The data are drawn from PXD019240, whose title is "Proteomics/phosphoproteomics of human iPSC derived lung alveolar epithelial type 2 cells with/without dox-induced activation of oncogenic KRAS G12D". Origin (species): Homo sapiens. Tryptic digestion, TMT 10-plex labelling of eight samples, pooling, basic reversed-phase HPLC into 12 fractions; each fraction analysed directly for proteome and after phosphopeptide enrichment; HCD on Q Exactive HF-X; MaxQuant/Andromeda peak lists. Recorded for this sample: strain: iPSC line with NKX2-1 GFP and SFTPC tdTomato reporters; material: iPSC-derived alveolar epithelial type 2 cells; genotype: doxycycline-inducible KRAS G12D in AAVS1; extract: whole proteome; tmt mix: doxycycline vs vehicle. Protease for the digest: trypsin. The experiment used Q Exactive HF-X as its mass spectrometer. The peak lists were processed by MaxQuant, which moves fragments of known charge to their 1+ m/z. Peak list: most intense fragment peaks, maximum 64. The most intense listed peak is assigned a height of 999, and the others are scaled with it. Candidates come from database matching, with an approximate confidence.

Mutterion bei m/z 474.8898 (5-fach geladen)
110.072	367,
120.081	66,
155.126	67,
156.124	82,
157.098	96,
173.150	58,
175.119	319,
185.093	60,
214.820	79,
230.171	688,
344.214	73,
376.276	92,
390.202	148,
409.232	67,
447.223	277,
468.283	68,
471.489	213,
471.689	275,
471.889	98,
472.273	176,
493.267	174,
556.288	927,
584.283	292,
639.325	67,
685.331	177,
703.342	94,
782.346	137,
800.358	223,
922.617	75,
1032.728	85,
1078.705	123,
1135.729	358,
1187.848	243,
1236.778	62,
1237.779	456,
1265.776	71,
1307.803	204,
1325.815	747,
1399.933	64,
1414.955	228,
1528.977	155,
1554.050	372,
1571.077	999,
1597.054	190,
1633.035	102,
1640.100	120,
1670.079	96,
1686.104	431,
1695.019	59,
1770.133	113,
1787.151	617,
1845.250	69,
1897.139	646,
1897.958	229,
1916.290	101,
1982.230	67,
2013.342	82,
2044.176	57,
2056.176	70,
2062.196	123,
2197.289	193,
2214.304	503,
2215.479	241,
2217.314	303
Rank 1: [TMT6plex]-C[Carbamidomethyl]GHTN[Deamidated]NLRPK[TMT6plex]K[TMT6plex]K[TMT6plex] (0.98)
Mass error: -0.5 ppm
Explained intensity: 47%
Bond coverage: 7 of 11
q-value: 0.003
Protein's organism: Homo sapiens
Neutral mass: 2369.413 Da
Residues whose order the peaks leave open: N6-R8, P9-K11
Matched peaks:
immonium H	110.072
intact tag	230.171
y1+	376.276
b1+	390.202
b2+	447.223
parent-NH3^5	471.489
parent-NH3^5 iso1	471.689
parent-NH3^5 iso2	471.889
a3+	556.288
b3+	584.283
b4+	685.331
b5-H2O+	782.346
b5+	800.358
y4+	1187.848
y7-NH3+	1554.050
y7+	1571.077
y8+	1686.104
y9-NH3+	1770.133
y9+	1787.151